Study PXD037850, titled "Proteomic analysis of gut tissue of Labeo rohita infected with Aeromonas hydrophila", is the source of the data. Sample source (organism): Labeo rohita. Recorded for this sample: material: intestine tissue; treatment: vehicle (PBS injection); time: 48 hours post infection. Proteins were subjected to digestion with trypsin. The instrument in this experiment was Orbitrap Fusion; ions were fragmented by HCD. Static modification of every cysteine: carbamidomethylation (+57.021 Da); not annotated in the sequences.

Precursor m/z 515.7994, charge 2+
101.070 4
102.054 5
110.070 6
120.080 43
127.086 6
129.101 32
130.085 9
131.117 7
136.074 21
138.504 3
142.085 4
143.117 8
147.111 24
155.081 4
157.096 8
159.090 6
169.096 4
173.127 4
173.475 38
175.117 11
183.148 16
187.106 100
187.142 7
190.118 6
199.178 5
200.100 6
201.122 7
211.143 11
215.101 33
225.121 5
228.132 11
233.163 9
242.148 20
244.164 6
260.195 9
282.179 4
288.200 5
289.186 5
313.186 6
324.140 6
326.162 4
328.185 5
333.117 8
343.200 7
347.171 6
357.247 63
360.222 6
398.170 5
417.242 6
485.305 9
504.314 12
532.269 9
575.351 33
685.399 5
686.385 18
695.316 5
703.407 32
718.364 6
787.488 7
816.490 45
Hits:
1. DVIQAFPIK - 99%
Modified residues: none | Formula: C49H79N11O13 | Mass error: -1.6 ppm | Share of listed intensity explained: 64% | Bonds covered: 7 of 8 | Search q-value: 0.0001
Fragment assignments: 147.11 y1 | 260.20 y2 | 357.25 y3 | 504.31 y4 | 575.35 y5 | 703.41 y6 | 816.49 y7 | 215.10 b2 | 328.19 b3 | 129.10 y1-H2O | 130.09 y1-NH3 | 686.39 y6-NH3 | 187.11 a2 | 183.15 internal PI-CO | 200.10 internal QA | 211.14 internal PI | 242.15 internal IQ | 313.19 internal IQA | 347.17 internal QAF | 101.07 imm. Q | 120.08 imm. F